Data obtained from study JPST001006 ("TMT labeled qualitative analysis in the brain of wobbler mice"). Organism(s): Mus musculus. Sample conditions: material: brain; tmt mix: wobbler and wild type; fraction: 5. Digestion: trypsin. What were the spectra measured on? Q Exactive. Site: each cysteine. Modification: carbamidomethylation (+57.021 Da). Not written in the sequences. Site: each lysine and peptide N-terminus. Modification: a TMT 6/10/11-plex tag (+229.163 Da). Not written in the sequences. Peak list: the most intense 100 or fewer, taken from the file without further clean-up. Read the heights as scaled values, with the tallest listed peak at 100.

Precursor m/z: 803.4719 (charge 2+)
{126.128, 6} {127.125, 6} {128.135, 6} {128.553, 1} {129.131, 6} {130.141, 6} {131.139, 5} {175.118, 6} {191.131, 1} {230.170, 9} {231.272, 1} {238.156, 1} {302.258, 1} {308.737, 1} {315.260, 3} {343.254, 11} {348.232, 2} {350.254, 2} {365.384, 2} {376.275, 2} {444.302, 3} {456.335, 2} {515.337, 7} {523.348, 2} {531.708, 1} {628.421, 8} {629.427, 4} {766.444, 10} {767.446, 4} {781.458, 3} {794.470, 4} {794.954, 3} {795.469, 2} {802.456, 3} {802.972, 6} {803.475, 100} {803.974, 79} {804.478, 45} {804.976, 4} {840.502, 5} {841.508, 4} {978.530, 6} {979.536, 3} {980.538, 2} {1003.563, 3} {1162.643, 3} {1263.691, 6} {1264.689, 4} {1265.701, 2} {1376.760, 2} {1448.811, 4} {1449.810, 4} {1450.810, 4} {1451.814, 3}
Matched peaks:
reporter: 126.128
reporter: 127.125
reporter: 128.135
reporter: 129.131
reporter: 130.141
reporter: 131.139
y1: 175.118
tag ion: 230.170
a1: 315.260
b1: 343.254
b2: 444.302
b3: 515.337
b4: 628.421
b4 M+1: 629.427
y6: 766.444
y6 M+1: 767.446
precursor-H2O++: 794.470
precursor-NH3++: 794.954
precursor++: 803.475
precursor++ M+1: 803.974
precursor++ M+2: 804.478
precursor++ M+3: 804.976
b6: 840.502
b6 M+1: 841.508
y8: 978.530
y8 M+1: 979.536
y8 M+2: 980.538
b7: 1003.563
y10: 1162.643
y11: 1263.691
y11 M+1: 1264.689
y11 M+2: 1265.701
Candidate: LTALPDYTLTLR
Conf.: high
Other candidates: -
Calculated monoisotopic mass: 1604.9340 Da
Matched intensity: 88%
Bond coverage: 7 of 11
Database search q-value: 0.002
Observed mass: 1604.929 Da